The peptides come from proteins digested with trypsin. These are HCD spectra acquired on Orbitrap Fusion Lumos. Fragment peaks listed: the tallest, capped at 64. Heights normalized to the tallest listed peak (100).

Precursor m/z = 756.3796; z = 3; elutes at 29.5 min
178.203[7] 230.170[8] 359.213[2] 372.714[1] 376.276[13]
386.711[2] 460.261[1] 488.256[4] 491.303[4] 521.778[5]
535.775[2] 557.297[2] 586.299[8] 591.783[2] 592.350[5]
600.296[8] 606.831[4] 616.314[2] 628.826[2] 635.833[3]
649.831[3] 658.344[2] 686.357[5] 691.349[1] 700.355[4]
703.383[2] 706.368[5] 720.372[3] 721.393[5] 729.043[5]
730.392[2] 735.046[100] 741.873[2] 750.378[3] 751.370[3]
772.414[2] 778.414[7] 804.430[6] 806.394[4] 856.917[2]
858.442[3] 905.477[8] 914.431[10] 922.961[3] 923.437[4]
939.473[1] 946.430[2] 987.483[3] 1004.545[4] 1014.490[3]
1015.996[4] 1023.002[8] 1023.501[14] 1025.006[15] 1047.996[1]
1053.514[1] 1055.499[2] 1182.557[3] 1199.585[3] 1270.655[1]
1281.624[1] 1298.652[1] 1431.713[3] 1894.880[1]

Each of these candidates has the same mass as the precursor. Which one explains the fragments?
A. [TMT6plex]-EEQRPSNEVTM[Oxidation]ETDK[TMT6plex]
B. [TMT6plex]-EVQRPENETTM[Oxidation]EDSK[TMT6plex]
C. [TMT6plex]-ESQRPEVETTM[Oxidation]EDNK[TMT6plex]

[TMT6plex]-EEQRPSNEVTM[Oxidation]ETDK[TMT6plex], listed as A.

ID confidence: very high, 99%
Ions assigned:
m/z 735.05: p-CH4SO^3
m/z 376.28: y1
m/z 600.30: b8^2
m/z 230.17: cleaved tag
m/z 905.48: y6-CH4SO
m/z 804.43: y5-CH4SO
m/z 592.35: y3
m/z 721.39: y4
m/z 488.26: b2
m/z 1004.55: y7-CH4SO
m/z 700.36: b10^2
m/z 491.30: y2
m/z 1199.59: b8
m/z 1431.71: y11-CH4SO
m/z 1182.56: b8-NH3
m/z 750.38: p-H2O^3
m/z 649.83: b9^2
m/z 359.21: b1
m/z 616.31: b3
m/z 386.71: b4^2
m/z 946.43: b14^2
m/z 703.38: y4-H2O
m/z 591.78: b8-NH3^2
m/z 535.78: b7^2
m/z 772.41: b4
m/z 1298.65: b9
m/z 1053.51: b7-NH3
m/z 939.47: b6-NH3
m/z 691.35: b10-H2O^2
m/z 460.26: a2
m/z 1270.66: a9
m/z 1281.62: b9-NH3